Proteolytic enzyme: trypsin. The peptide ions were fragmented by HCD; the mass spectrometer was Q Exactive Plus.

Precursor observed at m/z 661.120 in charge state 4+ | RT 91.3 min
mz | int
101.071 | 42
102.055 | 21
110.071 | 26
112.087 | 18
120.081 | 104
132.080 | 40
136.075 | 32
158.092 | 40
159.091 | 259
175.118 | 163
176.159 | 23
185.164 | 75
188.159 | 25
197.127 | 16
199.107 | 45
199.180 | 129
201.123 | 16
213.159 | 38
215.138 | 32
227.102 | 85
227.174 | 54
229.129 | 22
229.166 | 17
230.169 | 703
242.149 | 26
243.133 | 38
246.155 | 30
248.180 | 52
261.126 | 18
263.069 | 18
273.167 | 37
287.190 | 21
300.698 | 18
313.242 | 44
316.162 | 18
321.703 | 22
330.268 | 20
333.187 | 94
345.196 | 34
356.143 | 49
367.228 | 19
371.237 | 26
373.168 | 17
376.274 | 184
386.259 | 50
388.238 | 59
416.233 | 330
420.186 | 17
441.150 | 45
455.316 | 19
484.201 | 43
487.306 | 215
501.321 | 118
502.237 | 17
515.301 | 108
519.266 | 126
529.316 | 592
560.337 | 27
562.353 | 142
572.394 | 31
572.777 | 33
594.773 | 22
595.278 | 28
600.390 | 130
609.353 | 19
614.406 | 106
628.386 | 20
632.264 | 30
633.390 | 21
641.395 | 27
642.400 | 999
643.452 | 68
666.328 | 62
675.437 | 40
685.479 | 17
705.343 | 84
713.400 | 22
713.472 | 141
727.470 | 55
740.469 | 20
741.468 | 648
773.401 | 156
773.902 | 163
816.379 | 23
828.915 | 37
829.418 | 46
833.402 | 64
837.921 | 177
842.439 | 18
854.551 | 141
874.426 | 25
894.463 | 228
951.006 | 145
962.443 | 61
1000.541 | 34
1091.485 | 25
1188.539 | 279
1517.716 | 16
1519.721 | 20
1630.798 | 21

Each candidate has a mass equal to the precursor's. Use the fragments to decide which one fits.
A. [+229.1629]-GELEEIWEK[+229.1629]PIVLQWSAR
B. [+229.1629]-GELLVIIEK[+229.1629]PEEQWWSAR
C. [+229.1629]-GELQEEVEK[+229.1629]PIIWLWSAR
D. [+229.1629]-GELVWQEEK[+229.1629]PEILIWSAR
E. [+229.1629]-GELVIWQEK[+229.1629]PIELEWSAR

B
How many b and y ions does each candidate match? 7 for A, 22 for B, 7 for C, 8 for D and 10 for E.

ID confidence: high, 99%
Assigned peaks: 101.071 imm. Q, 102.055 imm. E, 112.087 imm. R-NH3, 158.092 y1-NH3, 159.091 imm. W, 175.118 y1, 185.164 int(LV-CO), 199.107 int(PE-CO), 199.180 int(LL-CO), 213.159 int(LV), 215.138 int(EL-CO), 227.102 int(PE), 227.174 int(LL), 229.129 y2-NH3, 230.169 intact tag, 243.133 int(EL), 246.155 y2, 287.190 b1, 316.162 y3-NH3, 333.187 y3, 356.143 int(PEE), 388.238 a2, 416.233 b2, 455.316 int(K[+229.1629]P), 484.201 int(PEEQ), 487.306 int(EK[+229.1629]), 501.321 a3, 502.237 y4-NH3, 519.266 y4, 529.316 b3, 594.773 y9^2, 595.278 y9^2 13C, 600.390 int(IEK[+229.1629]), 614.406 a4, 642.400 b4, 705.343 y5, 713.400 int(EK[+229.1629]PE), 713.472 a5, 727.470 b9^2, 741.468 b5, 773.401 y10^2, 773.902 y10^2 13C, 816.379 y6-NH3, 828.915 y11-H2O^2, 829.418 y11-H2O^2 13C, 833.402 y6, 837.921 y11^2, 854.551 b6, 894.463 y12^2, 951.006 y13^2, 962.443 y7, 1000.541 y14^2, 1091.485 y8, 1188.539 y9